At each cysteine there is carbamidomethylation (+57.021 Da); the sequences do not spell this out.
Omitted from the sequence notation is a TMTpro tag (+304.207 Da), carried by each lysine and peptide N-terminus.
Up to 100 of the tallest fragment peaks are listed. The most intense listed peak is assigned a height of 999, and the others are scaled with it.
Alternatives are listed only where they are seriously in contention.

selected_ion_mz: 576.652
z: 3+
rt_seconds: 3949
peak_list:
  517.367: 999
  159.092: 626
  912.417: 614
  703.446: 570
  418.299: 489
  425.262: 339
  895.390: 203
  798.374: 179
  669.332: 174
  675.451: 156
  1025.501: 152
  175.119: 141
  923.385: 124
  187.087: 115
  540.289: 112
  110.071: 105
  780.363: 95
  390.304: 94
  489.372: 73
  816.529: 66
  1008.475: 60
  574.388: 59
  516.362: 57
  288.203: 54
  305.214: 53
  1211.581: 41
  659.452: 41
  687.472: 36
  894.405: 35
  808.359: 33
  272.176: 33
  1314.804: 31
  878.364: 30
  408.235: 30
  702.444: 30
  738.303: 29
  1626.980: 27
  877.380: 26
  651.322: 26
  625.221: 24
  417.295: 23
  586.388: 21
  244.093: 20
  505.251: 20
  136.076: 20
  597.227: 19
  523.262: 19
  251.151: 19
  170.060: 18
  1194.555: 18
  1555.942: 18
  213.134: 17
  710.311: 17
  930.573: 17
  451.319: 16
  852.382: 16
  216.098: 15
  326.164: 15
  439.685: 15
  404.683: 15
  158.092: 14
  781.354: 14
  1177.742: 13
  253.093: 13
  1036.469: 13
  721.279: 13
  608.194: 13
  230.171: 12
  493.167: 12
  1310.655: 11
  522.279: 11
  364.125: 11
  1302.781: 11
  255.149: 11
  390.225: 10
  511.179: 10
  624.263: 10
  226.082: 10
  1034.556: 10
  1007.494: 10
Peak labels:
110.071 H immonium
158.092 y1-NH3
159.092 W immonium
175.119 y1
213.134 y3²⁺
216.098 internal-NE-CO
226.082 internal-NE-H2O
244.093 internal-NE
251.151 internal-HL
253.093 internal-DH
288.203 y2
305.214 whole tag
326.164 y5-H2O²⁺
390.304 a1
408.235 y3-NH3
418.299 b1
425.262 y3
489.372 a2
511.179 internal-EEDH
517.367 b2
522.279 y4-H2O
523.262 y4-NH3
540.289 y4
651.322 y5-H2O
669.332 y5
675.451 a3
703.446 b3
780.363 y6-H2O
781.354 y6-NH3
798.374 y6
816.529 b4
894.405 y7-H2O
895.390 y7-NH3
912.417 y7
930.573 b5
1007.494 y8-H2O
1008.475 y8-NH3
1025.501 y8
1194.555 y9-NH3
1211.581 y9
1310.655 y10
Peptide: LVWINEEDHLR - 99%
Modifications: only the fixed ones | Molecular formula: C72[13C]7H123N19[15N]2O22 | Calculated mass: 1726.9327 Da | Share of listed intensity explained: 84% | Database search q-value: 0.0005 | Protein match: Creatine kinase B-type (Ckb, P07335) | Protein positions: 226-236 | Taxon: Rattus norvegicus | Precursor neutral mass: 1726.934 Da | Order not fixed by the main ion series: none

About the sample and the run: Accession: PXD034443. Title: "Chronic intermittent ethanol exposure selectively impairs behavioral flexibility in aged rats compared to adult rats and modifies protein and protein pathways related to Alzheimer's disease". organism=Rattus norvegicus. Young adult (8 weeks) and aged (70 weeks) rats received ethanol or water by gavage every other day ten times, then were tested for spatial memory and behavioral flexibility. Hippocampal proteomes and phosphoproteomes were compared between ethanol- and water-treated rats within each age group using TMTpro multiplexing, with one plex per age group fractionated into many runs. The sample was digested using trypsin. MS used: Q Exactive HF.